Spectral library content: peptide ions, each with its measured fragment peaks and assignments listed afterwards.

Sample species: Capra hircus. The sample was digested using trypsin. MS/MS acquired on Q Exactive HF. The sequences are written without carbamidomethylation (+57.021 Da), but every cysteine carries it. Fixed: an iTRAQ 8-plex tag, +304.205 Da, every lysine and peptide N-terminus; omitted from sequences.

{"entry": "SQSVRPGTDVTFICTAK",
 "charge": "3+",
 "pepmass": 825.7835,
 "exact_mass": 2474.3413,
 "mz_array": [129.102, 130.087, 133.043, 139.086, 141.091, 141.103, 143.109, 145.101, 147.109, 149.117, 159.104, 163.111, 165.118, 201.182, 203.184, 205.190, 219.193, 221.195, 223.200, 233.166, 249.127, 305.209, 315.113, 371.154, 374.231, 392.241, 431.755, 451.315, 479.228, 520.302, 522.351, 580.837, 607.332, 608.328, 616.829, 623.398, 666.354, 694.876, 702.887, 706.401, 707.882, 716.888, 768.411, 768.911, 776.423, 781.421, 783.430, 790.421, 798.347, 845.476, 846.970, 862.502, 881.477, 896.506, 928.445, 1086.080, 1086.574, 1215.622, 1232.645, 1360.724, 1551.858, 1552.839, 1664.944, 1867.947],
 "intensity_array": [8, 9, 16, 11, 13, 10, 9, 25, 32, 10, 16, 18, 16, 100, 55, 33, 55, 28, 15, 9, 7, 17, 8, 14, 17, 21, 13, 42, 7, 11, 26, 9, 14, 10, 92, 18, 18, 24, 18, 10, 32, 67, 9, 9, 26, 15, 24, 49, 16, 28, 17, 10, 12, 7, 21, 17, 32, 8, 26, 10, 11, 11, 8, 8],
 "label": ["", "", "imm C(cam)", "", "", "", "", "", "", "", "", "", "", "", "", "", "", "", "", "", "", "intact tag", "", "int. PGTD", "", "b1", "b5 2+", "y1", "", "b2", "y2", "", "b3", "", "b9 2+", "y3", "b10 2+", "", "", "b4", "b11-H2O 2+", "b11 2+", "", "", "", "b12-H2O 2+", "y4", "b12 2+", "", "b5-NH3", "b13 2+", "b5", "", "y5", "", "", "", "b9-NH3", "b9", "", "", "", "", ""]}
Confidence in the match: 99%

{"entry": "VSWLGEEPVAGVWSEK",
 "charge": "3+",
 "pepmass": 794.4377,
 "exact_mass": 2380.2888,
 "mz_array": [101.072, 102.055, 110.072, 125.048, 129.103, 130.065, 132.081, 136.075, 139.087, 141.092, 141.104, 145.101, 147.109, 159.091, 162.547, 163.111, 165.117, 169.133, 171.114, 187.072, 197.129, 201.182, 203.184, 205.190, 219.193, 221.195, 223.201, 227.103, 227.413, 268.165, 274.117, 288.962, 305.208, 316.115, 325.189, 404.278, 451.315, 473.299, 491.309, 562.343, 580.357, 648.380, 649.390, 659.373, 667.380, 677.389, 790.475, 847.496, 853.470, 976.534, 1009.547, 1010.559, 1105.576, 1145.477, 1430.776],
 "intensity_array": [13, 47, 21, 9, 20, 33, 17, 19, 14, 18, 18, 34, 41, 100, 9, 18, 10, 81, 12, 30, 39, 60, 44, 24, 41, 33, 19, 16, 23, 23, 11, 11, 27, 15, 21, 89, 76, 17, 35, 11, 31, 12, 23, 22, 72, 44, 59, 28, 47, 62, 11, 12, 89, 13, 12],
 "label": ["", "imm E", "", "", "", "", "", "", "", "", "", "", "", "imm W", "", "", "", "int. PV-CO", "", "int. GE", "int. PV", "", "", "", "", "", "", "int. EP", "", "int. PVA", "int. SW", "", "intact tag", "", "y3-H2O 2+", "b1", "y1", "b2-H2O", "b2", "y2-H2O", "y2", "", "a3", "b3-H2O", "y3", "b3", "b4", "b5", "y4", "b6", "y6", "y6 13C", "b7", "", ""]}
Confidence in the match: 99%

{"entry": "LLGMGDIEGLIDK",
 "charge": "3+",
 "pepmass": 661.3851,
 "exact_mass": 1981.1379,
 "mz_array": [102.055, 104.053, 129.102, 139.086, 141.092, 143.105, 143.120, 145.100, 147.109, 149.116, 159.103, 161.075, 163.111, 169.061, 171.114, 187.071, 188.111, 189.069, 199.181, 201.124, 201.181, 203.184, 205.190, 219.192, 221.194, 223.201, 229.118, 243.134, 294.704, 300.155, 304.096, 304.225, 305.208, 346.153, 348.161, 361.117, 390.297, 417.291, 418.292, 450.313, 451.314, 474.202, 503.383, 531.377, 548.327, 565.341, 566.341, 588.398, 679.424, 691.445, 719.438, 776.459, 792.509, 819.502, 849.529, 890.486, 891.486, 976.575, 978.569, 1004.570, 1133.609, 1190.635, 1275.727, 1303.715],
 "intensity_array": [13, 15, 4, 3, 10, 4, 6, 10, 12, 4, 3, 3, 4, 3, 3, 5, 2, 4, 5, 7, 20, 17, 7, 17, 15, 7, 4, 4, 3, 6, 5, 3, 15, 3, 4, 8, 7, 4, 58, 2, 46, 5, 5, 32, 3, 4, 61, 34, 28, 5, 14, 8, 3, 2, 11, 5, 100, 3, 3, 16, 9, 27, 3, 2],
 "label": ["imm E", "imm M", "", "", "", "", "", "", "", "", "", "int. GM-CO", "", "int. EG-H2O", "", "int. EG", "", "int. GM", "", "int. DI-CO", "", "", "", "", "", "", "int. DI", "int. IE", "", "int. IEG", "int. MGD", "", "", "", "", "int. GMGD", "a1", "", "b1", "", "y1", "", "a2", "b2", "y2-H2O", "", "y2", "b3", "y3", "a4", "b4", "b5", "y4", "", "y5", "", "b6", "a7", "y6", "b7", "b8", "b9", "a10", "b10"]}
Confidence in the match: 99%